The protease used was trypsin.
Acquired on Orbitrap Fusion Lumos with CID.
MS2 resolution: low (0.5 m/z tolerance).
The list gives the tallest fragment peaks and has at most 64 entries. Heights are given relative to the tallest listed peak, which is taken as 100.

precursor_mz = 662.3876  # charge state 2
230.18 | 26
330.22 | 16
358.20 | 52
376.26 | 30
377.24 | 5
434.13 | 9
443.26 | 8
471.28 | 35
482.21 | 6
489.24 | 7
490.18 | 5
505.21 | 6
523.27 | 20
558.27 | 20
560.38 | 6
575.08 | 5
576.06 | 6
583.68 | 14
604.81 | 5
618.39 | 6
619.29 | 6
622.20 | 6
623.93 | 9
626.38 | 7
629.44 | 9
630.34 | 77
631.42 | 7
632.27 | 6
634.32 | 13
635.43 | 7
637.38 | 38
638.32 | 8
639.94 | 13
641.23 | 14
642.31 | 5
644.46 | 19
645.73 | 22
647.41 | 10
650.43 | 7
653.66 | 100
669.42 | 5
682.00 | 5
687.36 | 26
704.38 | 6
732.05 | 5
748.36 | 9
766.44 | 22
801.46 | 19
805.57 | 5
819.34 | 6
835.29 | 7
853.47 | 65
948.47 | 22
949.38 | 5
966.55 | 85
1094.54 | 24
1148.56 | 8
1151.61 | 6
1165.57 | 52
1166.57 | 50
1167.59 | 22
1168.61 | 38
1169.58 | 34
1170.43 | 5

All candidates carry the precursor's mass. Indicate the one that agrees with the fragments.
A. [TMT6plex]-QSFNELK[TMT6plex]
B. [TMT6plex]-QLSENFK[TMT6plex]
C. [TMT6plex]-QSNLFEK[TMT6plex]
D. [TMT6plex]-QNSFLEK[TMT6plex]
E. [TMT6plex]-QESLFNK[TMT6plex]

B fits best.

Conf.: very high, 99%
Fragment ions: 330.22 a1+, 358.20 b1+, 376.26 y1+, 377.24 y1+ 13C, 443.26 a2+, 471.28 b2+, 505.21 y2-H2O+, 523.27 y2+, 558.27 b3+, 637.38 y3+, 638.32 y3+ 13C, 653.66 parent-H2O++, 669.42 b4-H2O+, 687.36 b4+, 748.36 y4-H2O+, 766.44 y4+, 801.46 b5+, 853.47 y5+, 948.47 b6+, 949.38 b6+ 13C, 966.55 y6+